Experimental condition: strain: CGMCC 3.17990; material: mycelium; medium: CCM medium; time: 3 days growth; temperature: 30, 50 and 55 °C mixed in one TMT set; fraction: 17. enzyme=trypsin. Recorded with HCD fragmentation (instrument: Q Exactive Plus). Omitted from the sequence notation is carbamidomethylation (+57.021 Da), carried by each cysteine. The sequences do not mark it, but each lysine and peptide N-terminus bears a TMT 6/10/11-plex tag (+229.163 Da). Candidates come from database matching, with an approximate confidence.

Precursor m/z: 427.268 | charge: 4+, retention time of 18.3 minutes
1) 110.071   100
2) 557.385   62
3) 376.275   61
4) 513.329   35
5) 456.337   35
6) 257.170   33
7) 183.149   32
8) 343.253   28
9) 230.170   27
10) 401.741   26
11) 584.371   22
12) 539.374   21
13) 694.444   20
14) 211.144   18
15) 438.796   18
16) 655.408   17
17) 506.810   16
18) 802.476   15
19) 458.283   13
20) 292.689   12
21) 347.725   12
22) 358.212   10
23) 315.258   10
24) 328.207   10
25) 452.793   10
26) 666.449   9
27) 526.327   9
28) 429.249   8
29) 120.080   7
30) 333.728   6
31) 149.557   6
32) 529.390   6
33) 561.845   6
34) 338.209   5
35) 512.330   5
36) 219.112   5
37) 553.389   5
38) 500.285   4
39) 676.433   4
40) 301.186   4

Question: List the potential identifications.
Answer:
1) IITHPIFAAHK	99%

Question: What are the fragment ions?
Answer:
* 110.071 = imm(H)
* 120.080 = imm(F)
* 183.149 = internal-PI-CO
* 211.144 = internal-PI
* 219.112 = internal-FA
* 230.170 = whole tag
* 257.170 = y2++
* 292.689 = y3++
* 315.258 = a1
* 328.207 = y4++
* 338.209 = y7+++
* 343.253 = b1
* 347.725 = b4++
* 358.212 = internal-PIF
* 376.275 = y1
* 401.741 = y5++
* 429.249 = internal-PIFA
* 452.793 = b6++
* 456.337 = b2
* 458.283 = y6++
* 500.285 = internal-PIFAA
* 506.810 = y7++
* 513.329 = y2
* 526.327 = b7++
* 529.390 = a3
* 539.374 = b3-H2O
* 557.385 = b3
* 561.845 = b8++
* 584.371 = y3
* 655.408 = y4
* 666.449 = a4
* 676.433 = b4-H2O
* 694.444 = b4
* 802.476 = y5

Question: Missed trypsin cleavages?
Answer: It has none.

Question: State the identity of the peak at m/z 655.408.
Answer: For m/z 655.408, the assignment is y4: the last 4 residues (AAHK), charge 1+.

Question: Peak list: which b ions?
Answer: b1, b2, b3, b4, b6, b7 and b8.